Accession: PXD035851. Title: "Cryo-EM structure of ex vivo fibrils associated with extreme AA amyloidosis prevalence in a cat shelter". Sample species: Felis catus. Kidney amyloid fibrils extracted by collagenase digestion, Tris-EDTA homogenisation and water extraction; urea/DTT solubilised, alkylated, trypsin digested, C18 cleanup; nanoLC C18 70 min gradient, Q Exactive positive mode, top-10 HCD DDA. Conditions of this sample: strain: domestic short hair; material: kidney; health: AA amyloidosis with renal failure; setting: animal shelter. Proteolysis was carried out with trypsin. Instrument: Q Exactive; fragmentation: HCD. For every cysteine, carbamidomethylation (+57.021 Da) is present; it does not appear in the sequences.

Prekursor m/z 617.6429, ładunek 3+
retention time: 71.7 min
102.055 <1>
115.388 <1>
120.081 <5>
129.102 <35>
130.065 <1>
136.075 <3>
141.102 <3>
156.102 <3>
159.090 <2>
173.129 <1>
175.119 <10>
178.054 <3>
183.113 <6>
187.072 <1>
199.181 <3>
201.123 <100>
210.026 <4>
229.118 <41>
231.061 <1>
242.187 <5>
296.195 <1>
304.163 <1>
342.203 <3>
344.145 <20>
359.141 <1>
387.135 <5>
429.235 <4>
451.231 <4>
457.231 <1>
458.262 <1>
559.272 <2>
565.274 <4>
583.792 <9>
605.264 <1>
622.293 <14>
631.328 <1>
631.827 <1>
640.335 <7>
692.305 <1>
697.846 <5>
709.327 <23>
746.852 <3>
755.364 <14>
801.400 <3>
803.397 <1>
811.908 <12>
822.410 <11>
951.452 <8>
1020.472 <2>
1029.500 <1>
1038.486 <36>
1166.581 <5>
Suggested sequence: DLIDDLKSELSGNFER [almost certain]
Chemical formula: C79H127N21O30
Calculated monoisotopic mass: 1849.9058 Da
From protein: Annexin (ANXA5, A0ABI7ZFW7)
Protein's organism: Felis catus
Observed mass: 1849.907 Da
Residues whose order the peaks leave open: D1-L2
Interpreted peaks: 102.055 immonium E | 120.081 immonium F | 175.119 y1 | 201.123 a2 | 229.118 b2 | 231.061 int. DD | 242.187 int. LK | 304.163 y2 | 342.203 b3 | 344.145 int. IDD | 429.235 a4 | 451.231 y3 | 457.231 b4 | 458.262 int. LKSE | 565.274 y4 | 583.792 y10(2+) | 605.264 y5-NH3 | 622.293 y5 | 631.328 y11-H2O(2+) | 631.827 y11-NH3(2+) | 640.335 y11(2+) | 692.305 y6-NH3 | 697.846 y12(2+) | 709.327 y6 | 746.852 y13-NH3(2+) | 755.364 y13(2+) | 803.397 y14-NH3(2+) | 811.908 y14(2+) | 822.410 y7 | 951.452 y8 | 1020.472 y9-H2O | 1029.500 b9 | 1038.486 y9 | 1166.581 y10